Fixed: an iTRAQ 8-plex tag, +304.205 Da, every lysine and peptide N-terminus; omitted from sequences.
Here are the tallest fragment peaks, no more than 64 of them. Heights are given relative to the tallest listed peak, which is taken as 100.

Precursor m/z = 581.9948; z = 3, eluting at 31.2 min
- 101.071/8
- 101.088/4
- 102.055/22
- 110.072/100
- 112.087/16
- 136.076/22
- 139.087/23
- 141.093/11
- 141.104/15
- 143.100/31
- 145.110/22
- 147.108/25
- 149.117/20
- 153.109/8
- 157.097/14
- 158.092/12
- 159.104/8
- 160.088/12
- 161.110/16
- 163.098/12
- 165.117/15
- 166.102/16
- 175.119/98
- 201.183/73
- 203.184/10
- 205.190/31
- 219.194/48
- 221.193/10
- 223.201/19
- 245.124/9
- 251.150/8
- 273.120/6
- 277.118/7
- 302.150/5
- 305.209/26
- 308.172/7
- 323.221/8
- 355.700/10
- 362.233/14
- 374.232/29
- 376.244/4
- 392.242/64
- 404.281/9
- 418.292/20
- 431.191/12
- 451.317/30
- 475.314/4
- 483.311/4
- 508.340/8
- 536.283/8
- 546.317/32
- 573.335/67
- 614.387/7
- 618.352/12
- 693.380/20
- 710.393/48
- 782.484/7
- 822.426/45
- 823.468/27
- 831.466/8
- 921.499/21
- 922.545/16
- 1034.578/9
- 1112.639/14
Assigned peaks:
- y1 +R, 175.12
- y5, 573.34
- y6 +H, 710.39
- y6 2+, 355.70
- y7 +I, 823.47
- y8 +V, 922.55
- b1 +S, 392.24
- b3 +PG, 546.32
- b4 +F, 693.38
- b5 +E, 822.43
- b6 +V, 921.50
- b7 +I, 1034.58
- y1-NH3, 158.09
- y2-NH3, 273.12
- int IH, 251.15
- int FE, 277.12
- int PGF, 302.15
- int IHG, 308.17
- int PGFE, 431.19
- Imm-E, 102.06
- Imm-H, 110.07
- Imm-R-NH3, 112.09
- whole tag, 305.21
Sequence: SPGFEVIHGLLDR (near certain)
Formula: C72[13C]7H126N21[15N]O22
Bond coverage: 8 of 12
Neutral mass: 1742.963 Da

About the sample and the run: The origin of the sample is Acanthochromis polyacanthus. The sample: material: whole brain; time: juvenile, 5 weeks old; extract: protein, tryptic peptides, SCX fractionated; mixed channels: control and elevated CO2 (short-term, long-term, inter-generational) for sensitive and tolerant parental phenotypes. The enzyme used for digestion was trypsin. Analysis was carried out on Q Exactive HF.